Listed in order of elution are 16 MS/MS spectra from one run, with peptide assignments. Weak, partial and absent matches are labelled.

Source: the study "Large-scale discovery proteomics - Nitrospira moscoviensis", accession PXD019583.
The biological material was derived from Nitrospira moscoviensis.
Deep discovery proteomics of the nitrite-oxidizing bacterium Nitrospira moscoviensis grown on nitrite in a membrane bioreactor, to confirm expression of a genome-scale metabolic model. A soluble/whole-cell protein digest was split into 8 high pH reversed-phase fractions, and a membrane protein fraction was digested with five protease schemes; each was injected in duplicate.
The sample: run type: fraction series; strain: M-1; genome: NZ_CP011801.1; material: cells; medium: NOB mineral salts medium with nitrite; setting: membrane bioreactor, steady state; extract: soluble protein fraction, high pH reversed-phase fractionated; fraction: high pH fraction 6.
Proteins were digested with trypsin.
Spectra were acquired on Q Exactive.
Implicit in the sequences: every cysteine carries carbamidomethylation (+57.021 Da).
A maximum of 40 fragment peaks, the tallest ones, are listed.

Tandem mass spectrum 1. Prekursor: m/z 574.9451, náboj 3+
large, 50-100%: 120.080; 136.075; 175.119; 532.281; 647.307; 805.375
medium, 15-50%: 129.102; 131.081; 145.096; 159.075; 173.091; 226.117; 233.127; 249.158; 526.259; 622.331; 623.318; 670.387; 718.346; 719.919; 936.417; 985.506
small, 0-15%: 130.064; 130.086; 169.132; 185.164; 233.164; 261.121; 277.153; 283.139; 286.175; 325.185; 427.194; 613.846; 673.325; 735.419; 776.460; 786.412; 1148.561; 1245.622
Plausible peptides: {"SGGPQVFLMSADGSNVR selected as M+1": "very high"}
Chemical formula: C72H116N22O25S
Theoretical neutral mass: 1720.8203 Da
Organism: Nitrospira moscoviensis
Peak annotations: F immonium (120.080); int(SA-CO) (131.081); int(SA) (159.075); y1 (175.119); int(PQ) (226.117); int(GPQ) (283.139); int(PQV) (325.185); b5 (427.194); b6 (526.259); y5 (532.281); y6 (647.307); b7 (673.325); y7 (718.346); b8 (786.412); y8 (805.375); y9 (936.417)

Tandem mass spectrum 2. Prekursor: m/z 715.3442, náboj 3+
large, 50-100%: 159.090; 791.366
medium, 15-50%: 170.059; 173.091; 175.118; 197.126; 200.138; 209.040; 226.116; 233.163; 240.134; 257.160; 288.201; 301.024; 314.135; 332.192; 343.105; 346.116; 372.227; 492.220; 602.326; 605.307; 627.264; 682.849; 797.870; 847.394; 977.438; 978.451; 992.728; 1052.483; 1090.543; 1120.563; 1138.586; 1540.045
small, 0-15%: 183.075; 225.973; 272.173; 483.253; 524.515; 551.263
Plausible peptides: {"EACQRPPVNLWGELCGQK selected as M+2": "high"}
Chemical formula: C91H144N28O28S2
Theoretical neutral mass: 2141.0146 Da
Organism: Nitrospira moscoviensis
Peak annotations: W immonium (159.090); a2 (173.091); b2-H2O (183.075); int(PV) (197.126); y2-H2O (257.160); b5-H2O++ (314.135); y3 (332.192); b3-H2O (343.105); int(CGQ) (346.116); y4 (492.220); y5 (605.307); b5-H2O (627.264); y7 (791.366); y8 (977.438); b9 (1052.483); y9 (1090.543)

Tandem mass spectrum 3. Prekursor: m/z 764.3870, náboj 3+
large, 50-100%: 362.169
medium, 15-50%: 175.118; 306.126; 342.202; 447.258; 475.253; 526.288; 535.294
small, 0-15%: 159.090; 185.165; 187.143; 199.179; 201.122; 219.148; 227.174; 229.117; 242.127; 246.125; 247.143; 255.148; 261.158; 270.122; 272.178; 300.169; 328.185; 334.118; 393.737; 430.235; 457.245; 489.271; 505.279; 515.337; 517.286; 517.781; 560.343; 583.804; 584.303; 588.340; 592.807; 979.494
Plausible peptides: {"M(+15.99)WTTLLLDDDPADRDAIRR selected as M+2": "low", "MW(+15.99)TTLLLDDDPADRDAIRR selected as M+2": "very low"}
The site of the modification is ambiguous.
Peak annotations (top candidate): W immonium (159.090); y1 (175.118); b2-CH4SO (270.122); a2 (306.126); b2 (334.118); int(LLD) (342.202); y6++ (393.737); y4 (515.337); y9-H2O++ (526.288); y9++ (535.294); y10-H2O++ (583.804); y10-H2O++ 13C (584.303); y10++ (592.807)

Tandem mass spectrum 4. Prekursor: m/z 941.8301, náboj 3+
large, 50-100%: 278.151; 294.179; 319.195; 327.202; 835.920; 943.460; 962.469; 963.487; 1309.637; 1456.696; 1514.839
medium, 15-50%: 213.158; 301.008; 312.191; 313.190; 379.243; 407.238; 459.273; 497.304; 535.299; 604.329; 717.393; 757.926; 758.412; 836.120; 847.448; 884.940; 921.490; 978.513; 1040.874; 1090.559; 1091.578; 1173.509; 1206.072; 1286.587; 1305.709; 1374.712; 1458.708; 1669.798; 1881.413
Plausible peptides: {"LGVHQSLWGTTEPLTLKN(+0.98)GSVGEVTAK": "high"}
Chemical formula: C125H203N33O41
Theoretical neutral mass: 2822.4814 Da
Mass error: -4.6 ppm
Organism: Nitrospira moscoviensis
Peak annotations: int(PLT-H2O) (294.179); int(PLT) (312.191); y3 (319.195); a4 (379.243); b4 (407.238); b5 (535.299); y6 (604.329); b7-H2O (717.393); y15++ (757.926); y9 (847.448); b8 (921.490); y10 (962.469); b9 (978.513); y11 (1090.559); b12 (1309.637); y15 (1514.839)

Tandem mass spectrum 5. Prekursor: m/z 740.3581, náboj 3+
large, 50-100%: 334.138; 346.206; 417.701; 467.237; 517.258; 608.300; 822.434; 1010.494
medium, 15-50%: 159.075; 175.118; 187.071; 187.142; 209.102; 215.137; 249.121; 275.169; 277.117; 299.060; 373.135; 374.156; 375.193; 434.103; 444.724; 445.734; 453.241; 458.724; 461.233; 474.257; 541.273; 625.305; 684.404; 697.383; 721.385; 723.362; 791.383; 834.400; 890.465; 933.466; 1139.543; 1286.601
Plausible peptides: {"(+43.01)-KHHAPYGVFEGMTIFDAGAK": "moderate"}
Peak annotations: int(EG-CO) (159.075); int(EG) (187.071); int(TI-CO) (187.142); int(HA) (209.102); int(TI) (215.137); int(FE-CO) (249.121); y3 (275.169); int(FE) (277.117); int(FEG) (334.138); y4 (346.206); b7++ (417.701); b8-NH3++ (458.724); y5 (461.233); b8++ (467.237); b4 (517.258); y6 (608.300); y7 (721.385); y8 (822.434); b7 (834.400); b8 (933.466); y10 (1010.494); y11 (1139.543); y12 (1286.601)

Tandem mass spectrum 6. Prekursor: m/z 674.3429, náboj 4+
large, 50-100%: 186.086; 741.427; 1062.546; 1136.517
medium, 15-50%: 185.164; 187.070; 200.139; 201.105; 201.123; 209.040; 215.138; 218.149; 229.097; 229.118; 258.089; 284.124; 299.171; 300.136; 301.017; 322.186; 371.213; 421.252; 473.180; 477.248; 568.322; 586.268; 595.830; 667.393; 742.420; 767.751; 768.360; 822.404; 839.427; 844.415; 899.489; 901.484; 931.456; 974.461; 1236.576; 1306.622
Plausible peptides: {"IAHVFVTTM(+15.99)ETQEAEREVFAGLAK selected as M+1": "high"}
Chemical formula: C119H189N31O38S
Theoretical neutral mass: 2692.3531 Da
Organism: Nitrospira moscoviensis
Peak annotations: y2-H2O (200.139); y2-NH3 (201.123); y2 (218.149); b3 (322.186); b4 (421.252); b5 (568.322); y11++ (595.830); b6 (667.393); y15++ (839.427)

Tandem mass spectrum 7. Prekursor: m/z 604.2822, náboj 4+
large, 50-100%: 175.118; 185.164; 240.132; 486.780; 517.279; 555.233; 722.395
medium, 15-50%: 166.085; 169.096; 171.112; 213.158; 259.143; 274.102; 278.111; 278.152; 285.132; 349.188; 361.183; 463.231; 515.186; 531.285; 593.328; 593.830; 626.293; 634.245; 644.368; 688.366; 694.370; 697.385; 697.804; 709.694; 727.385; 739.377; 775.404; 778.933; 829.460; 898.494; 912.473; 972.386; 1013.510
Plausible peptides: {"HFDDLESGAHVWLCEVPAAMK selected as M+2": "high"}
Chemical formula: C107H158N28O32S2
Theoretical neutral mass: 2411.1038 Da
Organism: Nitrospira moscoviensis
Peak annotations: int(PAA) (240.132); y5++ (259.143); int(ESG) (274.102); y2 (278.152); b2 (285.132); y3 (349.188); b4 (515.186); y5 (517.279); b10++ (555.233); b12++ (697.804); y7-H2O (727.385); b9 (972.386)

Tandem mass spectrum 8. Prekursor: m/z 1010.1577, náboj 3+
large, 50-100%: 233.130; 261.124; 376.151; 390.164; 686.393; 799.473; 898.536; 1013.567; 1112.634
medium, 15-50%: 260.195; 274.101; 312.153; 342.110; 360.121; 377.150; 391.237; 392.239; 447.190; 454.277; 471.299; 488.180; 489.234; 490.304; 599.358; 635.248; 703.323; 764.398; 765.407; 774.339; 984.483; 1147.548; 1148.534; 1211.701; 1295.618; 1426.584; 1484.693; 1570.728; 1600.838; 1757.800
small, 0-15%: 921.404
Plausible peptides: {"ETM(+15.99)QFFDKYGYPYEVVDVLSQPAKR selected as M+2": "high"}
Chemical formula: C139H204N32O42S
Theoretical neutral mass: 3025.4532 Da
Organism: Nitrospira moscoviensis
Peak annotations: b3-H2O (360.121); int(PYE) (390.164); y7-H2O++ (391.237); y4-NH3 (454.277); y4 (471.299); b4-H2O (488.180); int(PYEV) (489.234); y5 (599.358); b5-H2O (635.248); y6 (686.393); int(PYEVVD) (703.323); y7 (799.473); y8 (898.536); y9 (1013.567); y10 (1112.634); y11 (1211.701); b11 (1426.584)

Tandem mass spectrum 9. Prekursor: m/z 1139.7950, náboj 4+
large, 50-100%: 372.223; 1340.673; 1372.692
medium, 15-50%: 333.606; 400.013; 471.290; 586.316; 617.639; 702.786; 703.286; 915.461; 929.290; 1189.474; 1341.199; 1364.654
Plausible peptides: {"LQCDQHEFMQSFFLPVM(+15.99)NPHYAVVKEDGSFEIKDVPAGK selected as M+2": "low", "LQCDQHEFMQSFFLPVM(+15.99)N(+0.98)PHYAVVKEDGSFEIKDVPAGK selected as M+1": "very low"}
The 1 Da shift has two readings: isotope or deamidation.
Peak annotations (top candidate): y4 (372.223); y5 (471.290); y6 (586.316); b11++ (702.786); b11++ 13C (703.286); b9 (1189.474)

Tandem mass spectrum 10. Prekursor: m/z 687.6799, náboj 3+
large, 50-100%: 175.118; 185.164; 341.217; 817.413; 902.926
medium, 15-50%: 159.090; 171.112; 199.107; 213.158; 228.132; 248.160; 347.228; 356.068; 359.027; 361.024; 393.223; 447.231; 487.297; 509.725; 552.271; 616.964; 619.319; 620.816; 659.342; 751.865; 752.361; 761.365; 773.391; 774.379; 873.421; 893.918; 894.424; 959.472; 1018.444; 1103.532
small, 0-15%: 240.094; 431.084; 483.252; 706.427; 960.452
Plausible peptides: {"VIGPEGEQLGILPTPEAFR, carrying a calcium ion in place of two protons (+37.947 Da) at an undetermined site": "low"}
Peak annotations: y1 (175.118); a2 (185.164); b2 (213.158); y3 (393.223); y17+++ (616.964); y5 (619.319); y7 (817.413); b10 (1018.444)

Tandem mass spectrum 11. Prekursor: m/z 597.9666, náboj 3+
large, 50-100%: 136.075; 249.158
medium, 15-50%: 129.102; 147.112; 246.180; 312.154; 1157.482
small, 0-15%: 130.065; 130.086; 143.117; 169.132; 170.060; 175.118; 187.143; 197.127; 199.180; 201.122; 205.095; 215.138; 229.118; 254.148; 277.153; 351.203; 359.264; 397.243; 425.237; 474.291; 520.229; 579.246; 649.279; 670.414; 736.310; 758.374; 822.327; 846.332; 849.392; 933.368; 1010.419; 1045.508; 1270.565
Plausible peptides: {"YLFGTNEQFPVDIVK + a sodium ion in place of a proton (+21.982 Da) (site open)": "low"}
Peak annotations: y1-H2O (129.102); y1-NH3 (130.086); Y immonium (136.075); y1 (147.112); int(PV-CO) (169.132); int(PV) (197.127); int(DI-CO) (201.122); int(FG) (205.095); int(DI) (229.118); y2 (246.180); a2 (249.158); b2 (277.153); int(PVD) (312.154); y3 (359.264); int(PVDI) (425.237); y4 (474.291); y6 (670.414); y13++ (758.374)

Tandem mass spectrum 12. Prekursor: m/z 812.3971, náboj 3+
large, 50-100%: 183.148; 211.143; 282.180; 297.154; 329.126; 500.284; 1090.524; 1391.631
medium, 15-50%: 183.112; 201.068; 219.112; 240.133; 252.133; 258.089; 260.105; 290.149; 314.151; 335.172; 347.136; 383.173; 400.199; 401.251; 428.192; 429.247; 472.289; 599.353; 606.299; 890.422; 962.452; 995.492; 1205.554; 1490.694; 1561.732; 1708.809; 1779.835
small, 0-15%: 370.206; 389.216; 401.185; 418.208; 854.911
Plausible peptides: {"AGMSVPIAFAVWDGANIERN(+0.98)GMK": "very high"}
Chemical formula: C107H167N29O32S2
Theoretical neutral mass: 2434.1773 Da
Mass error: -3.2 ppm
Organism: Nitrospira moscoviensis
Peak annotations: int(PI-CO) (183.148); int(PI) (211.143); int(AF) (219.112); b3 (260.105); int(PIA) (282.180); int(AFA) (290.149); b4-H2O (329.126); y3 (335.172); b4 (347.136); int(AFAV) (389.216); b5-H2O (428.192); int(PIAF) (429.247); int(PIAFA) (500.284); int(PIAFAV) (599.353); y5 (606.299); y15++ (854.911); y16++ (890.422); y18++ (995.492); y10 (1090.524); y11 (1205.554); y12 (1391.631); y13 (1490.694); y14 (1561.732); y15 (1708.809); y16 (1779.835)

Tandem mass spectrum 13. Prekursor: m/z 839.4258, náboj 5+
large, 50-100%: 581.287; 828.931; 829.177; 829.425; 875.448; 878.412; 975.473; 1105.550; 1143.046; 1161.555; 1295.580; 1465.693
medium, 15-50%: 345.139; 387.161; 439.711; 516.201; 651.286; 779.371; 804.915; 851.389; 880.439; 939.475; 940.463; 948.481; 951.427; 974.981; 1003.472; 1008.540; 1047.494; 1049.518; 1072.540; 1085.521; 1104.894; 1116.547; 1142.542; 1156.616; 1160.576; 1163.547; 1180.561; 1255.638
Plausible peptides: {"RDDEPHKPPEAVDEGSFGNRPLFRDDLVIDDVLSALR selected as M+3": "low"}
Peak annotations: b3 (387.161); b7++ (439.711); b4 (516.201); b7 (878.412); b8 (975.473); y29+++ (1072.540); y30+++ (1104.894)

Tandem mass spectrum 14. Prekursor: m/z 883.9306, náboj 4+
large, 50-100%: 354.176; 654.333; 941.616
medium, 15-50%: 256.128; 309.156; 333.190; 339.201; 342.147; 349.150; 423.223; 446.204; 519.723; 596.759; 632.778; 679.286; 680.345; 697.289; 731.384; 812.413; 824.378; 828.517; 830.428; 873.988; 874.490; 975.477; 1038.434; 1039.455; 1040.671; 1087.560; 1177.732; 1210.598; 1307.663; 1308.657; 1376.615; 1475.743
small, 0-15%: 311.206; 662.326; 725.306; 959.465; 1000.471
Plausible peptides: {"PEHTMTPPM(+15.99)PGAIPGAQPGTAPAPPIDFLEYWK selected as M+2": "high"}
Chemical formula: C163H240N38O46S2
Theoretical neutral mass: 3529.7050 Da
Organism: Nitrospira moscoviensis
Peak annotations: int(PGT) (256.128); y2 (333.190); int(PGAI) (339.201); int(PPM(+15.99)) (342.147); b6++ (349.150); int(PGAQ) (354.176); int(PPID) (423.223); b8++ (446.204); b9++ (519.723); b11++ (596.759); y10++ (654.333); b6-H2O (679.286); b6 (697.289); y7 (1000.471); b9 (1038.434); y9 (1210.598); y10 (1307.663); y10 13C (1308.657); b13 (1376.615); y12 (1475.743)

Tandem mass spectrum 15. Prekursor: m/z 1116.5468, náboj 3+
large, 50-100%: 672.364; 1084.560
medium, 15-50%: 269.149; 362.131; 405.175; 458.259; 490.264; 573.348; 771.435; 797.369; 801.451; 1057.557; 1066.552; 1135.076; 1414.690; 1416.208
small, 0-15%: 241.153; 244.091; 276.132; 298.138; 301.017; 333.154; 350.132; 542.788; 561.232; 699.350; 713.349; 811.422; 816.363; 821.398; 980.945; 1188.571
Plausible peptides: {"AEFGIPAEFDPVAMIAIGYPGDPADLDERLR selected as M+2": "low"}
Peak annotations: int(PAE) (298.138); b4 (405.175); y9++ (542.788); y4 (573.348); b8-H2O (797.369); y6 (801.451); y9-H2O (1066.552); y9 (1084.560); y21++ (1135.076); y26++ (1414.690)

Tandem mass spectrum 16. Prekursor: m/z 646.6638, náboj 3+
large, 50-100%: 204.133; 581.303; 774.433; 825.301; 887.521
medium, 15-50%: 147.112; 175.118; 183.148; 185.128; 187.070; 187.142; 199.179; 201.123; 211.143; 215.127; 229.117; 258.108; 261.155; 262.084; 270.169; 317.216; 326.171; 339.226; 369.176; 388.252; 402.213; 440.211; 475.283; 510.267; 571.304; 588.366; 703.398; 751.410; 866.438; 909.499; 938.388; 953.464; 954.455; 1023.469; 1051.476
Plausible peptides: {"TCSEPIDLILADLSALGK and a sodium ion in place of a proton (+21.982 Da), position not fixed by the fragments": "high"}
Organism: Nitrospira moscoviensis
Peak annotations: y1 (147.112); int(PI-CO) (183.148); int(LA) (185.128); int(AD) (187.070); int(LS) (201.123); y2 (204.133); int(PI) (211.143); int(DL) (229.117); b2 (262.084); y3 (317.216); y4 (388.252); y5 (475.283); y6 (588.366); y7 (703.398); y8 (774.433); b7 (825.301); y9 (887.521); b8 (938.388); a9 (1023.469); b9 (1051.476)